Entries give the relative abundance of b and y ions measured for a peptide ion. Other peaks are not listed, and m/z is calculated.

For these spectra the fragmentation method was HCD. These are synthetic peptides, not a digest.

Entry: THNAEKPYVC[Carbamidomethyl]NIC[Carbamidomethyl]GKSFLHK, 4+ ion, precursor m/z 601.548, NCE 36
[147.1128, 31] <y1>
[211.1236, 9] <y5^3+>
[239.1139, 100] <b2>
[284.1717, 33] <y2>
[353.1568, 16] <b3>
[389.6957, 4] <b7^2+>
[397.2558, 7] <y3>
[424.1939, 18] <b4>
[471.2274, 5] <b8^2+>
[488.7553, 2] <y8^2+>
[520.7616, 4] <b9^2+>
[544.3242, 6] <y4>
[545.2973, 2] <y9^2+>
[553.2365, 20] <b5>
[600.7770, 7] <b10^2+>
[631.3562, 20] <y5>
[657.7984, 7] <b11^2+>
[681.3315, 8] <b6>
[682.3341, 15] <y11^2+>
[714.3405, 2] <b12^2+>
[731.8683, 9] <y12^2+>
[759.4512, 5] <y6>
[813.4000, 7] <y13^2+>
[816.4727, 19] <y7>
[861.9263, 14] <y14^2+>
[941.4476, 7] <b8>
[976.5033, 22] <y8>
[1040.5160, 4] <b9>
[1089.5874, 4] <y9>
[1151.5646, 2] <y19^2+>
[1203.6302, 7] <y10>
[1363.6609, 6] <y11>
[1462.7294, 4] <y12>

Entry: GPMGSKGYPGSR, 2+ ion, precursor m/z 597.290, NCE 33
[155.0815, 44] <b2>
[175.1190, 12] <y1>
[286.1220, 8] <b3>
[343.1435, 8] <b4>
[416.2252, 48] <y4>
[430.1755, 12] <b5>
[454.7329, 24] <y9^2+>
[520.2531, 12] <y10^2+>
[558.2704, 12] <b6>
[568.7795, 32] <y11^2+>
[579.2885, 24] <y5>
[615.2919, 8] <b7>
[636.3100, 100] <y6>
[764.4050, 36] <y7>
[778.3552, 16] <b8>
[851.4370, 32] <y8>
[908.4584, 80] <y9>
[1039.4989, 44] <y10>

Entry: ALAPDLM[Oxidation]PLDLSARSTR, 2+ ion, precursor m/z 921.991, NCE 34
[175.1190, 36] <y1>
[185.1284, 61] <b2>
[256.1656, 18] <b3>
[276.1666, 5] <y2>
[363.1987, 16] <y3>
[453.2436, 2] <y8^2+>
[468.2453, 11] <b5>
[519.2997, 2] <y4>
[558.3120, 59] <y10^2+>
[581.3293, 11] <b6>
[590.3369, 5] <y5>
[631.8297, 7] <y11^2+>
[677.3689, 7] <y6>
[688.3718, 57] <y12^2+>
[728.3647, 7] <b7>
[790.4530, 100] <y7>
[794.4116, 27] <y14^2+>
[829.9302, 11] <y15^2+>
[905.4799, 9] <y8>
[1115.6167, 41] <y10>

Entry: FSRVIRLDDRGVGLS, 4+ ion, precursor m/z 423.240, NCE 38
[106.0499, 100] <y1>
[196.1080, 1] <b3^2+>
[219.1339, 4] <y2>
[235.1077, 9] <b2>
[380.2348, 17] <b6^2+>
[391.2088, 10] <b3>
[400.8947, 5] <y11^3+>
[420.2387, 45] <b10^3+>
[436.7769, 2] <b7^2+>
[439.2458, 45] <b11^3+>
[472.2686, 20] <b12^3+>
[485.9512, 20] <y13^3+>
[490.2773, 10] <b4>
[491.2758, 86] <b13^3+>
[494.2903, 41] <b8^2+>
[514.9619, 64] <y14^3+>
[551.8038, 28] <b9^2+>
[588.3464, 4] <y6>
[600.8384, 6] <y11^2+>
[603.3613, 9] <b5>
[703.3734, 5] <y7>
[707.8993, 7] <b12^2+>
[736.4100, 9] <b13^2+>
[818.4003, 2] <y8>

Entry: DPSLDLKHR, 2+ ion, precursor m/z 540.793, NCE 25
[175.1190, 4] <y1>
[213.0870, 2] <b2>
[300.1190, 3] <b3>
[312.1779, 6] <y2>
[391.2376, 2] <y6^2+>
[413.2031, 2] <b4>
[434.7536, 8] <y7^2+>
[440.2728, 2] <y3>
[483.2800, 100] <y8^2+>
[528.2300, 4] <b5>
[553.3569, 5] <y4>
[641.3141, 2] <b6>
[668.3839, 8] <y5>
[769.4091, 1] <b7>
[781.4679, 3] <y6>
[868.4999, 4] <y7>

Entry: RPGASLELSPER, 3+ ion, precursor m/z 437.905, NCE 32
[175.1190, 43] <y1>
[201.1108, 28] <y3^2+>
[235.1295, 1] <b5^2+>
[244.6268, 9] <y4^2+>
[254.1611, 4] <b2>
[291.6715, 2] <b6^2+>
[304.1616, 11] <y2>
[311.1826, 2] <b3>
[356.1928, 7] <b7^2+>
[382.2197, 10] <b4>
[401.2143, 94] <y3>
[412.7349, 3] <b8^2+>
[456.2509, 2] <b9^2+>
[469.2518, 73] <b5>
[488.2463, 99] <y4>
[582.3358, 57] <b6>
[601.3304, 71] <y5>
[711.3784, 100] <b7>
[730.3730, 24] <y6>
[824.4625, 9] <b8>
[911.4945, 1] <b9>

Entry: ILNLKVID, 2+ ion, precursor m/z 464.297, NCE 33
[134.0448, 43] <y1>
[227.1754, 95] <b2>
[247.1288, 22] <y2>
[341.2183, 76] <b3>
[346.1973, 5] <y3>
[407.7553, 5] <y7^2+>
[454.3024, 14] <b4>
[474.2922, 81] <y4>
[582.3973, 19] <b5>
[587.3763, 41] <y5>
[681.4658, 100] <b6>
[701.4192, 100] <y6>
[794.5499, 5] <b7>
[814.5033, 54] <y7>